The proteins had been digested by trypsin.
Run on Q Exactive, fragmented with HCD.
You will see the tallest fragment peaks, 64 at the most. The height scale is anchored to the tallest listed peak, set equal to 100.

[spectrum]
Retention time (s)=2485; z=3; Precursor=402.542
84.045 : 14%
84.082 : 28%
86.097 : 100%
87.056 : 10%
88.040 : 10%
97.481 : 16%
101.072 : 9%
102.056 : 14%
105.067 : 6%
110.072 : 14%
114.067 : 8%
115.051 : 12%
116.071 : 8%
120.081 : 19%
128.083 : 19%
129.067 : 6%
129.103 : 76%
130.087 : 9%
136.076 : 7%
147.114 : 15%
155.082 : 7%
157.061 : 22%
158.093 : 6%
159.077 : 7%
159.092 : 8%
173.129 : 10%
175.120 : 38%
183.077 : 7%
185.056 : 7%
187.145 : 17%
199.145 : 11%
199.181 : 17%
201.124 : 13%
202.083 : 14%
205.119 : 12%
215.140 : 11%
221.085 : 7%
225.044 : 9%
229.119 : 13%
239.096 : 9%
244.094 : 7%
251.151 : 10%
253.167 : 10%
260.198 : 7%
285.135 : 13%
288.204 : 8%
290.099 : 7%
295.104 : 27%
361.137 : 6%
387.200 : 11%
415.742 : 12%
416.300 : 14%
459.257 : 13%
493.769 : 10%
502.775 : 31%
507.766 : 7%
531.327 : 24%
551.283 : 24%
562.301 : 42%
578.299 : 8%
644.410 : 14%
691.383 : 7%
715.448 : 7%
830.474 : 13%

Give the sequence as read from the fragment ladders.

With m/z 402.542 and charge 3+, the precursor has a neutral mass of 1204.604 Da.

y ions: C-terminus first, starting mass water plus a proton (19.018):
y1 175.120: +156.102 = R
y2 288.204: +113.084 = L/I
y3 416.300: +128.096 = K
y4 531.327: +115.027 = D
y5 644.410: +113.083 = L/I
y6 715.448: +71.038 = A
y7 830.474: +115.026 = D
Between the last y ion and the whole peptide (MH+): 375.14 = a gap, left open

Result: [gap 375.14]DALDKLR, incomplete where a mass is shown. L is written for L/I.

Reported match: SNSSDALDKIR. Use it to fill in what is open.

The gap of 375.14 is SNSS, calculated 375.139.
Calculated mass 1204.605 Da; observed 1204.604 Da.

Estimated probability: 99%
Peak identities: {"imm K-17": 84.082, "imm L/I": 86.097, "imm N": 87.056, "imm D": 88.040, "y1-17": 158.093, "y1": 175.120, "b2-17": 185.056, "b2": 202.083, "y2": 288.204, "internal SSD": 290.099, "internal SSDA": 361.137, "y7^2": 415.742, "y3": 416.300, "y8^2": 459.257, "y9-18^2": 493.769, "y9^2": 502.775, "y4": 531.327, "y10-17^2": 551.283, "y5": 644.410, "y6": 715.448, "y7": 830.474}